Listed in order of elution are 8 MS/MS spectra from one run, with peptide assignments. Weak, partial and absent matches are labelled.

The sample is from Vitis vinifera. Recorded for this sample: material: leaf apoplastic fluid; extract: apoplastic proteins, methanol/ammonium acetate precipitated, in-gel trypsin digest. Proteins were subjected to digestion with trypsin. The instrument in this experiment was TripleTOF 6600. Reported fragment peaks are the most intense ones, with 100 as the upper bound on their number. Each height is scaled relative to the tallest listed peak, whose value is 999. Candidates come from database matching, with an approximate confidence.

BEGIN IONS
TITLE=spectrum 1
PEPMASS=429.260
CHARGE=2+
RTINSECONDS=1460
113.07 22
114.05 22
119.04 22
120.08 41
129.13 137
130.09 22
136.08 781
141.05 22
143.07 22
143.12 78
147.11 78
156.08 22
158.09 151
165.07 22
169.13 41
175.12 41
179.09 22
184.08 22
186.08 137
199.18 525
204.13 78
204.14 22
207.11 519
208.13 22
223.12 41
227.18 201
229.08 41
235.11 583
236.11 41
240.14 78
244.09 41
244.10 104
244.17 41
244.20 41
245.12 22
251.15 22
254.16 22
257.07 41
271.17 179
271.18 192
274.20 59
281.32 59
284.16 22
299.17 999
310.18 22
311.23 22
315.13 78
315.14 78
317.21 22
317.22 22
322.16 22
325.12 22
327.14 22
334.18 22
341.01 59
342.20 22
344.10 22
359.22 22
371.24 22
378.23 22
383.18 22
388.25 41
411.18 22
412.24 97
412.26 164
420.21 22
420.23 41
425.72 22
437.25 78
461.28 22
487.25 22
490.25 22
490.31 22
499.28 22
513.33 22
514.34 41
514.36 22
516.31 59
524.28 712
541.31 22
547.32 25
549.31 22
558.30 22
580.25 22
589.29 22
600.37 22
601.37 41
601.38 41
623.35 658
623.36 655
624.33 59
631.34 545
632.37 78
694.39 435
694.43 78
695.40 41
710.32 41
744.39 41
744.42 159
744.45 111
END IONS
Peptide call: LIDQALGK
Estimated confidence: very likely, 95%
Neutral mass: 856.505 Da
Peak identities:
147.11,y1
204.13,y2
317.22,y3
388.25,y4
516.31,y5
631.34,y6
744.42,y7
227.18,b2
342.20,b3
541.31,b5
130.09,y1-NH3
371.24,y4-NH3
499.28,y5-NH3
524.28,b5-NH3
694.39,b7-NH3
199.18,a2
315.13,internal DQA
695.40,b7-NH3 M+1

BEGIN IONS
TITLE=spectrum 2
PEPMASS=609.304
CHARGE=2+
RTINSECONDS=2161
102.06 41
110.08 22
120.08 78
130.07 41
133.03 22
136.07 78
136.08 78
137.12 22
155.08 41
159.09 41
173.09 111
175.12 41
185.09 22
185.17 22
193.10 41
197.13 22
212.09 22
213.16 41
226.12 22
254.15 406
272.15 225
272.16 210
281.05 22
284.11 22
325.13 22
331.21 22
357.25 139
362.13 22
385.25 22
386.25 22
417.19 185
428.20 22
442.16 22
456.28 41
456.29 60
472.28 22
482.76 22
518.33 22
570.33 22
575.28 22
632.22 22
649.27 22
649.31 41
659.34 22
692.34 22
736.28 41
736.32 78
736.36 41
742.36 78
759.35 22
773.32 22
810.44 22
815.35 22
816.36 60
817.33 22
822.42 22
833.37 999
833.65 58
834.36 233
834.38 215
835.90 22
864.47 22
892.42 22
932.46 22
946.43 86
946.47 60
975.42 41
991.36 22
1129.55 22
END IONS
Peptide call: ATVIPSGWC(cam)AR
Estimated confidence: likely, 80%
Next best: other (long shot, 20%)
Neutral mass: 1216.593 Da
Peak identities:
175.12,y1
649.31,y5
736.32,y6
833.37,y7
417.19,y7++
946.47,y8
173.09,b2
272.16,b3
385.25,b4
815.35,y7-H2O
816.36,y7-NH3
1129.55,y10-NH3
155.08,b2-H2O
254.15,b3-H2O
357.25,a4
185.09,internal PS
185.17,internal VI-CO
213.16,internal VI
428.20,internal PSGW
159.09,W immonium
834.36,y7 M+1
834.38,y7 M+1

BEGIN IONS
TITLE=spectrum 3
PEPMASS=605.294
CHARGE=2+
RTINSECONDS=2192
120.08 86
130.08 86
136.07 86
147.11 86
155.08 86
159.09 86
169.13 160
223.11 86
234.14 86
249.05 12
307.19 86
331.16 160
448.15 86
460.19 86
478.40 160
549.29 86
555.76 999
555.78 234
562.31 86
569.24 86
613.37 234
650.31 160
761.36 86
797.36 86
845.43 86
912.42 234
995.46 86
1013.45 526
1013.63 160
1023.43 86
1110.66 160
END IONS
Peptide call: VPTDFGDFPSK
Estimated confidence: near certain, 98%
Organism: Vitis vinifera
Neutral mass: 1208.573 Da
Peak identities:
147.11,y1
234.14,y2
650.31,y6
797.36,y7
912.42,y8
1013.45,y9
555.76,y10++
130.08,y1-NH3
995.46,y9-H2O
169.13,a2
120.08,F immonium

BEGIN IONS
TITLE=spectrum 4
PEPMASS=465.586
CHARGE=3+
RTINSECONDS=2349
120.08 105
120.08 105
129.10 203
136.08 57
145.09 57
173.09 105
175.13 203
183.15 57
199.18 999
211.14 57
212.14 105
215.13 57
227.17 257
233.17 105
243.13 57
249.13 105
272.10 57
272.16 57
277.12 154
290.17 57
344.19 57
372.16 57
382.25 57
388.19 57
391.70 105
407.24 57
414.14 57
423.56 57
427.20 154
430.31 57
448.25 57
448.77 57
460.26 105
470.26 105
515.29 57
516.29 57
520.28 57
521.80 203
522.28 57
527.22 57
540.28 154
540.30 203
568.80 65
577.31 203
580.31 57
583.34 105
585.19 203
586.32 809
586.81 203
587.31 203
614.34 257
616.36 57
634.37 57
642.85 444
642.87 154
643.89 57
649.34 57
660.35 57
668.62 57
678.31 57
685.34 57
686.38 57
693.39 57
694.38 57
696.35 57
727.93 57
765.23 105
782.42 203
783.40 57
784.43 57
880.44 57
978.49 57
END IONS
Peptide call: not identified
Neutral mass: 1393.736 Da

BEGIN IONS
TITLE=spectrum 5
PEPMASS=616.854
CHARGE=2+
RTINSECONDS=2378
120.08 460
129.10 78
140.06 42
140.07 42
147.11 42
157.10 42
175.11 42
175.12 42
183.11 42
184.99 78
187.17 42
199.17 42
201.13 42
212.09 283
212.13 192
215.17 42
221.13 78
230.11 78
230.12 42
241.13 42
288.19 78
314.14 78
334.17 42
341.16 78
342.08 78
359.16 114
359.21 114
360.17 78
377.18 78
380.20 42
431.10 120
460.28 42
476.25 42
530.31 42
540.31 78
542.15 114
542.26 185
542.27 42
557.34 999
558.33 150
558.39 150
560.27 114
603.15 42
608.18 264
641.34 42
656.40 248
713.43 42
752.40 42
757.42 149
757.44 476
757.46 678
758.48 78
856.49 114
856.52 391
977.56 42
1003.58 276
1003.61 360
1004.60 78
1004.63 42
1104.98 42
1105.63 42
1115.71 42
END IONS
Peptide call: QTFVTVPATLR
Estimated confidence: near certain, 98%
Neutral mass: 1231.693 Da
Peak identities:
175.12,y1
460.28,y4
557.34,y5
656.40,y6
757.46,y7
856.52,y8
1003.58,y9
230.11,b2
377.18,b3
476.25,b4
540.31,y5-NH3
212.09,b2-H2O
359.16,b3-H2O
360.17,b3-NH3
560.27,b5-NH3
183.11,internal VT-H2O
201.13,internal VT
120.08,F immonium
758.48,y7 M+1

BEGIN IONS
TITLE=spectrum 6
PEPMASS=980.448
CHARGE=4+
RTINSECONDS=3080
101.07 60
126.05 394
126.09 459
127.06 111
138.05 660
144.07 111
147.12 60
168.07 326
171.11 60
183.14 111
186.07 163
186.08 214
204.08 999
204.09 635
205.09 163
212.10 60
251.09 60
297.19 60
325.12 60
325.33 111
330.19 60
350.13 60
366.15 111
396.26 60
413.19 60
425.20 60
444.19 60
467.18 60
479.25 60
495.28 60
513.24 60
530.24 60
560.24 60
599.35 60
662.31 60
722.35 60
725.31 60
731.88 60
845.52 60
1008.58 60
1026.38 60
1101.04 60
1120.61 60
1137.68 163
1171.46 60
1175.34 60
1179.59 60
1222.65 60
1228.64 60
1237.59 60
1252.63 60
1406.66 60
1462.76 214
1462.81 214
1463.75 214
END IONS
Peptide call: unidentified
Neutral mass: 3917.763 Da

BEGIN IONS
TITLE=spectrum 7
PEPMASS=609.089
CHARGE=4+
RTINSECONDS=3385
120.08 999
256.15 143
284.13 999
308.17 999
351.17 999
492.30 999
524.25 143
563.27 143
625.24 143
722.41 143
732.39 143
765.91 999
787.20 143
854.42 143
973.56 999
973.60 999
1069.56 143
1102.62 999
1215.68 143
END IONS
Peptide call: IAGHIPNSISDLIELEKLDISR
Estimated confidence: very likely, 90%
Neutral mass: 2432.327 Da
Peak identities:
973.56,y8
1102.62,y9
1215.68,y10
722.41,y12++
765.91,y13++
492.30,b5
308.17,internal GHI

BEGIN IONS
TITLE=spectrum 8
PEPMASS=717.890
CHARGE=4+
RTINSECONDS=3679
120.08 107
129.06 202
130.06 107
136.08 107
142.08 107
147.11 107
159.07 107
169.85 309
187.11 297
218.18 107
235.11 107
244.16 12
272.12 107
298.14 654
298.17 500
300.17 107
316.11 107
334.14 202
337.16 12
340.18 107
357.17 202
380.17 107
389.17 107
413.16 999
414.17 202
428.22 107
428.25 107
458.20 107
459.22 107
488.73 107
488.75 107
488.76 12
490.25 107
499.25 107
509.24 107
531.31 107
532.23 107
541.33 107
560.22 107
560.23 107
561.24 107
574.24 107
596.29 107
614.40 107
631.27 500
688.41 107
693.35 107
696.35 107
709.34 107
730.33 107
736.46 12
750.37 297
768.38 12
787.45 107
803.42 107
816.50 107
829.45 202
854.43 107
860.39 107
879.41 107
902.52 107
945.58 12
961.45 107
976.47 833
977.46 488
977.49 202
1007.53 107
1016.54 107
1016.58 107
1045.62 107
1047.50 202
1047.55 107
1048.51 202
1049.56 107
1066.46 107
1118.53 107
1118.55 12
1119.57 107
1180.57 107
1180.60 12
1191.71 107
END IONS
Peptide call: KADLLFVDNPVGTGYSFVEDTKLLVK
Estimated confidence: likely, 75%
Next best: other (long shot, 25%)
Neutral mass: 2867.531 Da
Peak identities:
147.11,y1
816.50,y7
945.58,y8
1191.71,y10
428.25,b4
541.33,b5
688.41,b6
787.45,b7
902.52,b8
1016.54,b9
298.14,b3-NH3
120.08,F immonium
136.08,Y immonium